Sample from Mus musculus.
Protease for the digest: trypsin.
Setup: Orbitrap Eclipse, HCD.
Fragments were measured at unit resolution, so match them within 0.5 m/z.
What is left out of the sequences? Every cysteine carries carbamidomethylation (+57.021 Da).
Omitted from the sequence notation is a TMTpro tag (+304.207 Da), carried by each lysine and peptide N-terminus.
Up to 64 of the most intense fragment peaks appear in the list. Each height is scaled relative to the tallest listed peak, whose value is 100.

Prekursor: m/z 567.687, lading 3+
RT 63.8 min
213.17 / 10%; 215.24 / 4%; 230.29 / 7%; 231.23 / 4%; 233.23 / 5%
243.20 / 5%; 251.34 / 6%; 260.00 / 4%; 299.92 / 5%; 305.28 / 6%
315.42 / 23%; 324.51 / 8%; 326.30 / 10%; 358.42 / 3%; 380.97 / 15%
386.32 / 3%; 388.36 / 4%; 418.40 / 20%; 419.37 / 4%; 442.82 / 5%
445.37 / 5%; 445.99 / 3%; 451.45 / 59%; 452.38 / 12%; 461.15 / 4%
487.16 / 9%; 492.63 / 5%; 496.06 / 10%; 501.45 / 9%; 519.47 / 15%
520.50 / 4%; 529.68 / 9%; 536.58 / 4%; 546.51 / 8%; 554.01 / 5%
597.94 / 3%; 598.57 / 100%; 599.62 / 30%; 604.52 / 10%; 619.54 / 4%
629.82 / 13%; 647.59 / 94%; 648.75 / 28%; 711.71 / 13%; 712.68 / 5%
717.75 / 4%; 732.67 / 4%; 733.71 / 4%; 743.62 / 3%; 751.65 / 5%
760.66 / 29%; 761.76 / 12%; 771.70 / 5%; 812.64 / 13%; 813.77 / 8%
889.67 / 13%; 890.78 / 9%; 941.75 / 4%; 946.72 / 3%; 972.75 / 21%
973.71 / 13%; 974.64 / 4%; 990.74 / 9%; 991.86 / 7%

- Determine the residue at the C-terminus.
  K (lysine).

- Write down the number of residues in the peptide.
  The peptide has 9 residues.

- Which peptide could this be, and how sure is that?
  LTQIETLFK - 99%

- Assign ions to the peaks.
  299.92 = y2++ | 380.97 = b4++ | 418.40 = b1+ | 419.37 = b1+ isotope | 445.37 = b5++ | 451.45 = y1+ | 452.38 = y1+ isotope | 487.16 = b6-H2O++ | 496.06 = b6++ | 501.45 = b2-H2O+ | 519.47 = b2+ | 520.50 = b2+ isotope | 598.57 = y2+ | 599.62 = y2+ isotope | 619.54 = a3+ | 647.59 = b3+ | 648.75 = b3+ isotope | 711.71 = y3+ | 712.68 = y3+ isotope | 743.62 = b4-NH3+ | 760.66 = b4+ | 761.76 = b4+ isotope | 812.64 = y4+ | 813.77 = y4+ isotope | 889.67 = b5+ | 890.78 = b5+ isotope | 941.75 = y5+ | 972.75 = b6-H2O+ | 973.71 = b6-H2O+ isotope | 990.74 = b6+ | 991.86 = b6+ isotope

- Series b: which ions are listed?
  b1, b2, b3, b4, b5 and b6.

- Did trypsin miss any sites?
  No missed cleavages.